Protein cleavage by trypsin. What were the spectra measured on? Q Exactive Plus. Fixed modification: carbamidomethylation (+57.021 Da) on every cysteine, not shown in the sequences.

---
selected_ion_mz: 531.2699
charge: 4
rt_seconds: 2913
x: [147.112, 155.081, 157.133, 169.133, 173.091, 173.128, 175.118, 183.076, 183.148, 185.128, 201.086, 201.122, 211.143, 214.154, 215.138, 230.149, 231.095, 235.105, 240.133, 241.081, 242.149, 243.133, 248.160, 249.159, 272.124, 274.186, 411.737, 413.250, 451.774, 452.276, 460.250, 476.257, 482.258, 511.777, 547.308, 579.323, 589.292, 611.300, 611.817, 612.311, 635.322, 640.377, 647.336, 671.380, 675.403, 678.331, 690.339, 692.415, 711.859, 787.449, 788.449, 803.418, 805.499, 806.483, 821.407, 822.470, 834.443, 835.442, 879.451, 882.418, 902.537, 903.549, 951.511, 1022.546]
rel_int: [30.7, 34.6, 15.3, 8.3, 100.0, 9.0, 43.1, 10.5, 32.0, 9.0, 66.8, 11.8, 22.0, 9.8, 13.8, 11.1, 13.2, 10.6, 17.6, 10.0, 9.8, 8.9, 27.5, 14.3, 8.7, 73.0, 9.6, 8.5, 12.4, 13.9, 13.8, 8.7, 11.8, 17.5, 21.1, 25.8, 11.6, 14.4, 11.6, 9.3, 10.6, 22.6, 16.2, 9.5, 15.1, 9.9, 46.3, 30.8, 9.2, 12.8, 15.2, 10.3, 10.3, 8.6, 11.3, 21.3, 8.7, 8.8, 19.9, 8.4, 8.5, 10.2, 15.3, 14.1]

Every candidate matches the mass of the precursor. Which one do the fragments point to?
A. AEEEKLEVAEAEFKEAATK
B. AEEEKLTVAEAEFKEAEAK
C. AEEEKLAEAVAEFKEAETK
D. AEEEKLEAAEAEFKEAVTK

D, AEEEKLEAAEAEFKEAVTK. Series b and y, matched ions: 5 for A, 3 for B, 5 for C and 14 for D.

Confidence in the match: almost certain
Marked peaks:
173.091: a2
201.086: b2
147.112: y1
248.160: y2
822.470: y7
547.308: y5
511.777: y9^2
647.336: y12^2
951.511: y8
675.403: y6
1022.546: y9
201.122: y4-NH3^2
611.817: y11^2
230.149: y2-H2O
183.076: b2-H2O
411.737: y7^2
711.859: y13^2
476.257: y8^2
272.124: int. EAA
882.418: b8-H2O